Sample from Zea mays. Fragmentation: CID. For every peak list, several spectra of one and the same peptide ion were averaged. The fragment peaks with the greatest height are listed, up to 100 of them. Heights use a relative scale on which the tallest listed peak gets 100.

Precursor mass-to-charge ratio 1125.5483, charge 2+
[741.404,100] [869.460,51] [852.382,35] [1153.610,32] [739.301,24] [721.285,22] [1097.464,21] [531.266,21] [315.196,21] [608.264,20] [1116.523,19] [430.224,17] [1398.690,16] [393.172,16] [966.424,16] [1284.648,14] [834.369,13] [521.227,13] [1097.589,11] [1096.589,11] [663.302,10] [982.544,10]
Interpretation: SSFAQSMINMGNIQPLTDPAK (confidence 99%)
Modifications: none
Elemental formula: C96H156N26O32S2
Calculated monoisotopic mass: 2249.0820 Da
Explained intensity: 98%
Bonds covered: 14 of 20
Peak annotations: [(741.404, "y7"), (869.460, "y8"), (852.382, "b8"), (1153.610, "y11"), (739.301, "b7"), (721.285, "b7-H2O"), (1097.464, "b10"), (531.266, "y5"), (315.196, "y3"), (608.264, "b6"), (1116.523, "parent-H2O 2+"), (430.224, "y4"), (1398.690, "y13"), (393.172, "b4"), (966.424, "b9"), (1284.648, "y12"), (834.369, "b8-H2O"), (521.227, "b5"), (1097.589, "y10 iso1"), (1096.589, "y10"), (982.544, "y9")]